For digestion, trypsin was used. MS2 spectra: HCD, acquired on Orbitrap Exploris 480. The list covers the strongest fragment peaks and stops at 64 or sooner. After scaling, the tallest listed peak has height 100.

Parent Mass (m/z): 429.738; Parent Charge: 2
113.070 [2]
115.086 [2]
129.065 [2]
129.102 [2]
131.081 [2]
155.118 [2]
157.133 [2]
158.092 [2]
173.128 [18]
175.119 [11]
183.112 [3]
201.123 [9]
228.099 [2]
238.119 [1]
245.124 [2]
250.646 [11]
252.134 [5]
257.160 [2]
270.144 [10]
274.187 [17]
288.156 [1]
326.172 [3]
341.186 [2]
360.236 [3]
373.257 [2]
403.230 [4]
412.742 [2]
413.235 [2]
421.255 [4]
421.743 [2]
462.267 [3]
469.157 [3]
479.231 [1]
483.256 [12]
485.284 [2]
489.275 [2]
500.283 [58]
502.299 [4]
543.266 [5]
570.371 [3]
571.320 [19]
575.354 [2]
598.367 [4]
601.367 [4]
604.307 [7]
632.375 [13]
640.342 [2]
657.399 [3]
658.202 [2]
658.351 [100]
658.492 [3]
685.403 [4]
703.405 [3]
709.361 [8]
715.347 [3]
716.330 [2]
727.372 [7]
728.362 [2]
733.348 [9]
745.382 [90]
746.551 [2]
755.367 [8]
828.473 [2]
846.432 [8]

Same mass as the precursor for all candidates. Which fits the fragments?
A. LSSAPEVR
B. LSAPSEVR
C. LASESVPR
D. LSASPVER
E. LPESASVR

It is A, LSSAPEVR. Counting the matched b and y ions gives 10 for A, 6 for B, 2 for C, 7 for D and 3 for E.

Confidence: near certain
Annotated peaks: y1+ (175.119), y2+ (274.187), y3+ (403.230), y4+ (500.283), y4++ (250.646), y5+ (571.320), y6+ (658.351), y7+ (745.382), b2+ (201.123), b3+ (288.156), y1-NH3+ (158.092), y2-NH3+ (257.160), y4-NH3+ (483.256), y6-H2O+ (640.342), y7-H2O+ (727.372), y7-NH3+ (728.362), b2-H2O+ (183.112), b3-H2O+ (270.144), b4-H2O+ (341.186), a2+ (173.128), internal PEV (326.172)